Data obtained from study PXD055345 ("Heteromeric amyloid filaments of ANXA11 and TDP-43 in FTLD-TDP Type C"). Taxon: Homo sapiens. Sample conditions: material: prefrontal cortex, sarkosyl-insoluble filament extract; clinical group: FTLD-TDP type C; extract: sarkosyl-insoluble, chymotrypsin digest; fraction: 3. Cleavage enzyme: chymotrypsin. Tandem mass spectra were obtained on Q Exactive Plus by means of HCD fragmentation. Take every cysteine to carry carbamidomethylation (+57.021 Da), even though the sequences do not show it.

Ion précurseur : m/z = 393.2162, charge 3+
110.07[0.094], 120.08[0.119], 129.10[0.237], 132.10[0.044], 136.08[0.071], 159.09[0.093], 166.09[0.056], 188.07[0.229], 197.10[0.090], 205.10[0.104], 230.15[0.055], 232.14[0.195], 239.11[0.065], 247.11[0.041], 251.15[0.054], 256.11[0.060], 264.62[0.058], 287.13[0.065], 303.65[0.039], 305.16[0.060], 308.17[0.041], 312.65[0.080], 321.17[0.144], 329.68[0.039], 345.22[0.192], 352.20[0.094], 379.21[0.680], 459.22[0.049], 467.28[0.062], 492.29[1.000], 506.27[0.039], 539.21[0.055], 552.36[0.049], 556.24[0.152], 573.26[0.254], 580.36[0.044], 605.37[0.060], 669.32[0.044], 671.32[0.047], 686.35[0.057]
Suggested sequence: TKDNNLLGRF [0.99]
Modified residues: none
Elemental formula: C51H84N16O16
Calculated mass: 1176.6251 Da
Precursor mass error: +1.4 ppm
Intensity explained: 53%
Cleavages seen: 6 of 9
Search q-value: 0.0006
Precursor neutral mass: 1176.627 Da
Specificity: one end was not made by the enzyme
Annotated peaks: 492.29 y4 | 379.21 y3 | 573.26 b5 | 556.24 b5-NH3 | 120.08 immonium F | 287.13 b5^2 | 605.37 y5 | 305.16 y2-NH3 | 686.35 b6 | 166.09 y1 | 230.15 b2 | 459.22 b4 | 669.32 b6-NH3